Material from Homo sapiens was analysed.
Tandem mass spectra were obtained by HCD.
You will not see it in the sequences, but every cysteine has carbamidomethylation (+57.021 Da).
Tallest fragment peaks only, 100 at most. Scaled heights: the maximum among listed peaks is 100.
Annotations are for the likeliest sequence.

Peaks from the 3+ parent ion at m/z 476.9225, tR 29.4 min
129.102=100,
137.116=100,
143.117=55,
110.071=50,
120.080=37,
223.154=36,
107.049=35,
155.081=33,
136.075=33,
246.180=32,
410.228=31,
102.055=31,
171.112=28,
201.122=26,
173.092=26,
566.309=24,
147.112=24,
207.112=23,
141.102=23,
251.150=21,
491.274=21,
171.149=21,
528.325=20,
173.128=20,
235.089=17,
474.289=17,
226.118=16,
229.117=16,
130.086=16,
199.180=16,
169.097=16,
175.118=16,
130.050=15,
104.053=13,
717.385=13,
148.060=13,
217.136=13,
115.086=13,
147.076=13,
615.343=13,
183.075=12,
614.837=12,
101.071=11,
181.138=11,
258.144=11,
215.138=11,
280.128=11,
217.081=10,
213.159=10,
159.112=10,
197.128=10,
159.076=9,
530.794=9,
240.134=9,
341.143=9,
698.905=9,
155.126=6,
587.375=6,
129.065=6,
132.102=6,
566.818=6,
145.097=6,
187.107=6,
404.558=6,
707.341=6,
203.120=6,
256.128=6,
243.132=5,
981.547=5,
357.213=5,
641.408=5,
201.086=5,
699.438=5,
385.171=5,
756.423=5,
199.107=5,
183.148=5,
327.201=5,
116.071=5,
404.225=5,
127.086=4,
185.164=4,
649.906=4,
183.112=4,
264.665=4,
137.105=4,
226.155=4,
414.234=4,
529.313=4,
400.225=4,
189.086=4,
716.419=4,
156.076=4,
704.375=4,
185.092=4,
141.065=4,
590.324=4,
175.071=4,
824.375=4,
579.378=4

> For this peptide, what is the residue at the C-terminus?
Lysine, symbol K.

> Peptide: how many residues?
Peptide length = 13 residues.

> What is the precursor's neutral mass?
1427.746 Da; that is (m/z − 1.00728) times 3.

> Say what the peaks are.
102.055 is a1; 129.102 is y1-H2O; 130.086 is y1-NH3; 147.112 is y1; 173.092 is a2; 183.075 is b2-H2O; 201.086 is b2; 246.180 is y2; 280.128 is b3-H2O; 357.213 is y3-H2O; 410.228 is y11+++; 474.289 is y4; 530.794 is y9++; 566.309 is y10++; 587.375 is y5; 614.837 is y11++; 615.343 is y11++ M+1; 716.419 is y6; 824.375 is b8-H2O

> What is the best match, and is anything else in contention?
EAPASEKEIVEVK (prob. 99%)